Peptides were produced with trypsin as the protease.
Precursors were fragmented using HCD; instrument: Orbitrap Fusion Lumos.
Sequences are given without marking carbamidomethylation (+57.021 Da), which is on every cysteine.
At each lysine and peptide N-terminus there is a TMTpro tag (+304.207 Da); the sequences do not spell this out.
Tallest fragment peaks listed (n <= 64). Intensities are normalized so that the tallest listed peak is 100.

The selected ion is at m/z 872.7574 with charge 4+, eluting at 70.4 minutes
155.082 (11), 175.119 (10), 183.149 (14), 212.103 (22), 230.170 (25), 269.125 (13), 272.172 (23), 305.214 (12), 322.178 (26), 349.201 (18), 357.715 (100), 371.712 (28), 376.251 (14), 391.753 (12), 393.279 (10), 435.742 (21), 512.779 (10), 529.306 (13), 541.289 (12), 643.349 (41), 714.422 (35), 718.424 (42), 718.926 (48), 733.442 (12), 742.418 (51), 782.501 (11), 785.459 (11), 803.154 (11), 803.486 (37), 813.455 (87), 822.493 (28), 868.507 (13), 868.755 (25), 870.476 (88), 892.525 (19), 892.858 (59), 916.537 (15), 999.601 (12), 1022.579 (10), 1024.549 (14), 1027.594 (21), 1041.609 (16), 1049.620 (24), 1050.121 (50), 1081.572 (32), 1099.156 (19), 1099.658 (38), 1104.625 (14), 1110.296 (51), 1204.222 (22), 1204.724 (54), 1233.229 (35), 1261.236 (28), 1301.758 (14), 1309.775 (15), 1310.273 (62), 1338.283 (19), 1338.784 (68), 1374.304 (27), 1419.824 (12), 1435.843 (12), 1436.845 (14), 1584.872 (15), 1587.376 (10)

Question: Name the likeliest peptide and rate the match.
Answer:
* AH[+15.9949]NVAGPGGPIVTKEPVTVQEILQRPR | highly likely, 90%

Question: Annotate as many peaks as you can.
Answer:
- 155.082: GP internal
- 175.119: y1
- 212.103: GPG internal
- 269.125: GPGG internal
- 272.172: y2
- 305.214: whole tag
- 322.178: b3++
- 371.712: b4++
- 376.251: b1
- 391.753: y6++
- 435.742: b6++
- 512.779: b8++
- 529.306: b2
- 541.289: b9++
- 643.349: b3
- 714.422: a4
- 718.424: y12++
- 718.926: y12++ isotope
- 742.418: b4
- 782.501: y6
- 785.459: a5
- 803.154: y18+++
- 813.455: b5
- 868.507: precursor-NH3++++
- 868.755: precursor-NH3++++ isotope
- 870.476: b6
- 892.525: y22+++
- 892.858: y22+++ isotope
- 1022.579: y8-NH3
- 1024.549: b8
- 1049.620: y15++
- 1050.121: y15++ isotope
- 1081.572: b9
- 1099.156: y16++
- 1099.658: y16++ isotope
- 1204.222: y18++
- 1204.724: y18++ isotope
- 1261.236: y20++
- 1309.775: y21++
- 1338.283: y22++
- 1338.784: y11
- 1435.843: y12
- 1436.845: y12 isotope

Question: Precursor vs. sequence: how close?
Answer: The mass error is +2.4 ppm, as the calculated m/z is 872.7553.